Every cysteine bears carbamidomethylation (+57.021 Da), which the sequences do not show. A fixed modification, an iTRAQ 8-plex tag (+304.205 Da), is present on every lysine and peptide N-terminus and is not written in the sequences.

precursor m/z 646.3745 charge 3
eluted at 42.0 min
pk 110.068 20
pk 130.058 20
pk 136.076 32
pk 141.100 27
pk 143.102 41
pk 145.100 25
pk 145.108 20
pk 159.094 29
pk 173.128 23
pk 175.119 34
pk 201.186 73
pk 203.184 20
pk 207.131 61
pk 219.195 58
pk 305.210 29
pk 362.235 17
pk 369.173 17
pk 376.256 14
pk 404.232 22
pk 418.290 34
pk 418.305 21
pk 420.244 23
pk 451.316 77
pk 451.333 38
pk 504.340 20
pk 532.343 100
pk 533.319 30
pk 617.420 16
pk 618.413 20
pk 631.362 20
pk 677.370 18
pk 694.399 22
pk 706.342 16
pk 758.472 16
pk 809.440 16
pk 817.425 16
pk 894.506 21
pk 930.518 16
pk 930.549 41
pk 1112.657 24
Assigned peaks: 305.21 (intact tag) | 418.29 (b1) | 451.32 (y1) | 504.34 (a2) | 532.34 (b2) | 617.42 (a3) | 677.37 (y3-NH3) | 694.40 (y3) | 894.51 (y5) | 930.55 (b6) | 1112.66 (b8-H2O)
Candidate sequences:
1) LNIIGDISLQDK 99%
Molecular formula: C72[13C]14H149N21[15N]2O26
Monoisotopic mass: 1936.1455 Da
Error: -22.6 ppm
Neutral mass: 1936.102 Da
Order not fixed by the main ion series: I3-D6, S8-L9, Q10-D11

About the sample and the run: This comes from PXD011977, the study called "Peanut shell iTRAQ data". Sample from Arachis hypogaea. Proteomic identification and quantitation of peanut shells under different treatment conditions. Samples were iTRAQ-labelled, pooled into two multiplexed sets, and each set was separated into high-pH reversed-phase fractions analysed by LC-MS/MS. Recorded for this sample: run type: fraction series; material: shell; extract: high-pH reversed-phase peptide fraction; itraq channels: mixed treatment conditions. Proteolytic enzyme: trypsin. Data acquired on TripleTOF 5600.